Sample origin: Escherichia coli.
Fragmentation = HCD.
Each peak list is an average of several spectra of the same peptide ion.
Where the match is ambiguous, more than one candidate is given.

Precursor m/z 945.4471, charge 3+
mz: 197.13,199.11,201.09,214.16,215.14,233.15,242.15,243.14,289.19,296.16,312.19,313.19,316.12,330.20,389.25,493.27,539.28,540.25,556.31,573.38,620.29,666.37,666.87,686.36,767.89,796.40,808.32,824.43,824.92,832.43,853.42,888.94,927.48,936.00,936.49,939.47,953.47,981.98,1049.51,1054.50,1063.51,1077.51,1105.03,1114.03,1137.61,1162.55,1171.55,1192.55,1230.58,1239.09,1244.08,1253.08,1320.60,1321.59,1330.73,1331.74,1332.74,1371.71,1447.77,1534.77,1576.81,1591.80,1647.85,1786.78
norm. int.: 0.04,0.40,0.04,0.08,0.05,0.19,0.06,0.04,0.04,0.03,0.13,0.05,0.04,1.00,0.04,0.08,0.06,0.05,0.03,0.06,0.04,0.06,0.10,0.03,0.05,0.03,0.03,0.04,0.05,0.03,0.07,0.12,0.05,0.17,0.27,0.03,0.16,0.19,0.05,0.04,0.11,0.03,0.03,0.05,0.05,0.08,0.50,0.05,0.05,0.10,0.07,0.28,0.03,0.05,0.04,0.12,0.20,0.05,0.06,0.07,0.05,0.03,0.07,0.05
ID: KAELNPQRAESFYGGGAEGYTDYPTL
Certainty: confident, 99%
Formula: C126H184N32O43; Intensity explained: 63%
Matched peaks:
mz,ion
233.15,y2
330.20,y3
493.27,y4
556.31,b5
1137.61,b10
1371.71,b12
686.36,b12²⁺
1534.77,b13
767.89,b13²⁺
1591.80,b14
796.40,b14²⁺
824.92,b15²⁺
853.42,b16²⁺
888.94,b17²⁺
953.47,b18²⁺
981.98,b19²⁺
1063.51,b20²⁺
1114.03,b21²⁺
1171.55,b22²⁺
1253.08,b23²⁺
215.14,y2-H2O
312.19,y3-H2O
1054.50,b20-H2O²⁺
1105.03,b21-H2O²⁺
1162.55,b22-H2O²⁺
1244.08,b23-H2O²⁺
199.11,internal PT
201.09,internal AE
243.14,internal EL